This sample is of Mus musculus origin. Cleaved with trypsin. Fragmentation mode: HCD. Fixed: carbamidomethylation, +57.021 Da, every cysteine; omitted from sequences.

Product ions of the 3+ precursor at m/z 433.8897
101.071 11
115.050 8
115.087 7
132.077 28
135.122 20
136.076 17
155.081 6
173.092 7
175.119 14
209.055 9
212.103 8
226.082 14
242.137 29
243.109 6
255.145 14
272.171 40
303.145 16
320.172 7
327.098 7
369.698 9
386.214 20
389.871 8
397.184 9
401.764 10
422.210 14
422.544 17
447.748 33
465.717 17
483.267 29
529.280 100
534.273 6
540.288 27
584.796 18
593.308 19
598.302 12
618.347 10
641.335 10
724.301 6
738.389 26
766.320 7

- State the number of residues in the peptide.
  Residues: 11.

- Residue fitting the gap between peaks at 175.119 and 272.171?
  Measured gap 97.052 versus residue mass 97.053: a match to proline (P).

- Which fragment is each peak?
  175.119,y1
272.171,y2
386.214,y3
483.267,y4
242.137,y4^2
540.288,y5
641.335,y6
738.389,y7
369.698,y7^2
447.748,y8^2
529.280,y9^2
593.308,y10^2
243.109,b2
255.145,y2-NH3
584.796,y10-NH3^2
226.082,b2-NH3
155.081,internal-GP
212.103,internal-PN
320.172,internal-YR
101.071,imm(Q)
136.076,imm(Y)

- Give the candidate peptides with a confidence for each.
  {"NQYRPTGPNPR": "99%"}

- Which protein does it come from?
  Myeloperoxidase (Mpo, P11247), residues 488 to 498.

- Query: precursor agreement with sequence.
  The m/z calculates to 433.8899, so the error is -0.5 ppm.

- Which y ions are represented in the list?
  y1, y2, y3, y4, y5, y6, y7, y8, y9 and y10.

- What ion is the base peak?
  Ion: y9^2. m/z: 529.280. Corresponds to the last 9 residues (YRPTGPNPR), charge 2+.